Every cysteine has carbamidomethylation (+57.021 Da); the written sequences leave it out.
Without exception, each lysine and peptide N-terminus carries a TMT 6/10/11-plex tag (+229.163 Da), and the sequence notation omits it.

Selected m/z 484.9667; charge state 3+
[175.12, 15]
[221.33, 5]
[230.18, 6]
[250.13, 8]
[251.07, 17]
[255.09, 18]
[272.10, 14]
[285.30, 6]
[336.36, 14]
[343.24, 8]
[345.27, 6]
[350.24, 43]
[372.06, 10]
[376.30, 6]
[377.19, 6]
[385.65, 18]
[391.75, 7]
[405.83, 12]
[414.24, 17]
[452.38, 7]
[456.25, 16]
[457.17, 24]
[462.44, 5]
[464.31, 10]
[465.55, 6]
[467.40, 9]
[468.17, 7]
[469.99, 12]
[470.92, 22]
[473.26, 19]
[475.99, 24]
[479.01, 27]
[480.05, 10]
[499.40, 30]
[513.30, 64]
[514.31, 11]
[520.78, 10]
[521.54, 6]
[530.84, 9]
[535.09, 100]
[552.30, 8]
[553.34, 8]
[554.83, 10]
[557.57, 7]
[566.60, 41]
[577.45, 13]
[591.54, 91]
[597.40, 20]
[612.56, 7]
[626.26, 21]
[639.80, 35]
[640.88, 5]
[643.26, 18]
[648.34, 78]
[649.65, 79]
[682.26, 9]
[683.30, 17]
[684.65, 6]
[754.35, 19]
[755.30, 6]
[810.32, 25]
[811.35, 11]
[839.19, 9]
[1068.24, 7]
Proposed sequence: LRAEAGLGALPR
Confidence in the match: secure, 99%
Modifications: only the fixed ones | Formula: C61[13C]4H114N19[15N]O17 | Calculated mass: 1451.8775 Da | Precursor mass error: +0.5 ppm | Matched intensity: 50% | Backbone bonds with an ion: 10 of 11 | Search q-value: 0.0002 | Protein: Peroxisomal membrane protein 2 (PXMP2, Q9NR77) | Residues: 8-19 | Protein's organism: Homo sapiens | Measured neutral mass: 1451.878 Da | Order taken from the database: A3-E4
Identified fragments: y1 175.12, b2^2 250.13, y2-17 255.09, y2 272.10, b1 343.24, b4^2 350.24, b5^2 385.65, b6^2 414.24, y4 456.25, b7^2 470.92, p-18^3 479.01, b2 or b8^2 499.40, y5 513.30, y5 M+1 514.31, b9^2 535.09, b3-18 552.30, b10^2 591.54, y6 626.26, b11^2 639.80, y7 683.30, y8 754.35, y8 M+1 755.30

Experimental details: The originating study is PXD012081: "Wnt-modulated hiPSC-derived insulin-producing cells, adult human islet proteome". Organism: Homo sapiens. Experimental condition: run type: fraction series; material: hiPSC-derived pancreatic endocrine cells and adult pancreatic islets (mixed in TMT pool); extract: basic pH reversed-phase peptide fraction. Proteins were subjected to digestion with trypsin. Setup: Orbitrap Fusion, CID. MS2 resolution: low (0.5 m/z tolerance).